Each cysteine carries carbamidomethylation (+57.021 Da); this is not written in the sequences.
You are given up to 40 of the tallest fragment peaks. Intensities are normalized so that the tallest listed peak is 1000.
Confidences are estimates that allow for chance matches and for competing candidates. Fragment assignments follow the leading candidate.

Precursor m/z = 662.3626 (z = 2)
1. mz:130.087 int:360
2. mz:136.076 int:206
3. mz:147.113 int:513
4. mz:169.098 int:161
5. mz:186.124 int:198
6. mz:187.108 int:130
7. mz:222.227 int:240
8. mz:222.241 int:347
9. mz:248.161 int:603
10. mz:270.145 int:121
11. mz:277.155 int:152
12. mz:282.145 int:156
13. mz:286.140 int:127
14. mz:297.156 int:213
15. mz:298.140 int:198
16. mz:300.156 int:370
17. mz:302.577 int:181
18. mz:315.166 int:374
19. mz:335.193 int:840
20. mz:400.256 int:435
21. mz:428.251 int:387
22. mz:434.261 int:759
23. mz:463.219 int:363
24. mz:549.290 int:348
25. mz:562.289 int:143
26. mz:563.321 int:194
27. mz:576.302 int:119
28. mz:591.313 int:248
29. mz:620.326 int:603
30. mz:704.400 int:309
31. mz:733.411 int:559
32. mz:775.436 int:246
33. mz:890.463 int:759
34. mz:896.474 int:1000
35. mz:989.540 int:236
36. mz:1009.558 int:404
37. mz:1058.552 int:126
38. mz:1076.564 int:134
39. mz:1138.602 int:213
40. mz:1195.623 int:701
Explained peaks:
147.113,y1
248.161,y2
335.193,y3
434.261,y4
549.290,y5
620.326,y6
733.411,y7
896.474,y8
1009.558,y9
1138.602,y10
1195.623,y11
186.124,b2
315.166,b3
428.251,b4
591.313,b5
704.400,b6
775.436,b7
890.463,b8
989.540,b9
1076.564,b10
130.087,y1-NH3
169.098,b2-NH3
297.156,b3-H2O
298.140,b3-NH3
1058.552,b10-H2O
400.256,a4
563.321,a5
187.108,int VS
277.155,int IY
282.145,int GEI-H2O
286.140,int ADV
300.156,int GEI
463.219,int GEIY
136.076,imm(Y)
Candidates:
1. KGEIYLADVSTK | very strong, 99%
Chemical formula: C59H98N14O20
Calculated mass: 1322.7082 Da
Matched intensity: 92%
Protein match: Mitochondrial outer membrane protein porin of 36 kDa (KK1_014833, A0A151SX94)
Residues: 48-59
Order not shown by the fragments: none

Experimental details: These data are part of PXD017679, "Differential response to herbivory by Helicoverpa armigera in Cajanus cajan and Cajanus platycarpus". The sample was obtained from Cajanus cajan. Conditions of this sample: material: leaf. Digestion enzyme: trypsin. Measurements were performed with Q Exactive HF as the instrument.